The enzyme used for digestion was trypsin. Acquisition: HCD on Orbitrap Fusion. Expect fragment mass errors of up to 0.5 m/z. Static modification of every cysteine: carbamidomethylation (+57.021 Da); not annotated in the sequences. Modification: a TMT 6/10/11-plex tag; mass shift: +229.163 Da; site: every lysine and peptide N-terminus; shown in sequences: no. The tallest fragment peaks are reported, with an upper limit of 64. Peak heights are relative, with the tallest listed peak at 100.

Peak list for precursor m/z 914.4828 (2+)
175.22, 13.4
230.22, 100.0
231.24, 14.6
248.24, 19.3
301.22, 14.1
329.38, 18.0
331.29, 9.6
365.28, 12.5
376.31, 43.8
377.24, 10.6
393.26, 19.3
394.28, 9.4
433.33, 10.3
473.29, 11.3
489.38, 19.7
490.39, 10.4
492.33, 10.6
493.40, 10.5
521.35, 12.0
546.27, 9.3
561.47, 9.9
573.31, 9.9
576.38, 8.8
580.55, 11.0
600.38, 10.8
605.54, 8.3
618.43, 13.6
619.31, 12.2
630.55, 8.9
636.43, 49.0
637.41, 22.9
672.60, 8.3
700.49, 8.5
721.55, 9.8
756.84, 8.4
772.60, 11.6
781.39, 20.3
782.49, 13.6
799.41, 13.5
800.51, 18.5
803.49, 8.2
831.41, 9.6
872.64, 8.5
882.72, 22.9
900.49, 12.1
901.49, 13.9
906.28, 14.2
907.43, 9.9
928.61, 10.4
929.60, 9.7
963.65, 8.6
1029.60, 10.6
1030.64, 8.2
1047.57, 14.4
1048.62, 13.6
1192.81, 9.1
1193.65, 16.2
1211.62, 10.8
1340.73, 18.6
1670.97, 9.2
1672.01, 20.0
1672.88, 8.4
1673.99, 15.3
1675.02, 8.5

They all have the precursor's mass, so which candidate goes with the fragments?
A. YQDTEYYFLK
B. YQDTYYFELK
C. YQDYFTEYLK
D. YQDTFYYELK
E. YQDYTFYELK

The answer is YQDYTFYELK, option E. b and y ions matched to peaks: 9 for A, 10 for B, 11 for C, 10 for D and 13 for E.

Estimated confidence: confident, 99%
Assigned peaks:
365.28	a1
376.31	y1
377.24	y1 13C
393.26	b1
489.38	y2
521.35	b2
600.38	y3-H2O
618.43	y3
636.43	b3
637.41	b3 13C
781.39	b4-H2O or y4
799.41	b4
900.49	b5
928.61	y5
1029.60	y6
1030.64	y6 13C
1047.57	b6
1192.81	y7
1193.65	b7-NH3